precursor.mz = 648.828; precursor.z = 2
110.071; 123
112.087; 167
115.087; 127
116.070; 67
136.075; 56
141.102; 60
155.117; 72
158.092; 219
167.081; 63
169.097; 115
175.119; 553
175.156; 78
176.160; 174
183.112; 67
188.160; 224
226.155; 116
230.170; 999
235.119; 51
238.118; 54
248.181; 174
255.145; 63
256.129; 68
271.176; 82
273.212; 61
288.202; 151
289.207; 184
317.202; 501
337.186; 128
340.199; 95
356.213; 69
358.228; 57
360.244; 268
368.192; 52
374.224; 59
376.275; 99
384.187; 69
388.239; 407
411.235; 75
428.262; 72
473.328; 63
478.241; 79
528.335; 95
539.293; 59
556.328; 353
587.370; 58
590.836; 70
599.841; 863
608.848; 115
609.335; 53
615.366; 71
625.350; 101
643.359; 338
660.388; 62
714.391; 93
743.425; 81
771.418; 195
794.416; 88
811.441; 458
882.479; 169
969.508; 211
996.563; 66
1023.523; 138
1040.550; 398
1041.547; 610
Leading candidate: [TMT6plex]-SAPASQAS[Phospho]LR
How sure: 99%
Mods: a TMT 6/10/11-plex tag on the N-terminus and phosphorylation on S8 | Formula: C48[13C]4H91N15[15N]O20P | Calculated mass: 1295.6438 Da | Explained intensity: 62% | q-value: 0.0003
Matched peaks:
| m/z | ion |
|---|---|
| 112.087 | immonium R-NH3 |
| 141.102 | internal AP-CO |
| 158.092 | y1-NH3 |
| 169.097 | internal AP |
| 175.119 | y1 |
| 230.170 | cleaved tag |
| 238.118 | internal PAS-H2O |
| 256.129 | internal PAS |
| 271.176 | y2-NH3 |
| 288.202 | y2 |
| 289.207 | a1 |
| 317.202 | b1 |
| 360.244 | a2 |
| 384.187 | internal PASQ |
| 388.239 | b2 |
| 428.262 | y4-H3PO4 |
| 528.335 | a4 |
| 556.328 | b4 |
| 599.841 | parent-H3PO4²⁺ |
| 615.366 | a5 |
| 625.350 | b5-H2O |
| 643.359 | b5 |
| 714.391 | y7-H3PO4 |
| 743.425 | a6 |
| 771.418 | b6 |
| 811.441 | y8-H3PO4 |
| 882.479 | y9-H3PO4 |

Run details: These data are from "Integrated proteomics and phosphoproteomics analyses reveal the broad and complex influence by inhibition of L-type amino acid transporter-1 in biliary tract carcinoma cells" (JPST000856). The biological source of the sample is Homo sapiens. Recorded for this sample: strain: KKU-213; material: biliary tract cancer cells; extract: IMAC phosphopeptide enrichment. For digestion, trypsin was used. Instrument = Q Exactive.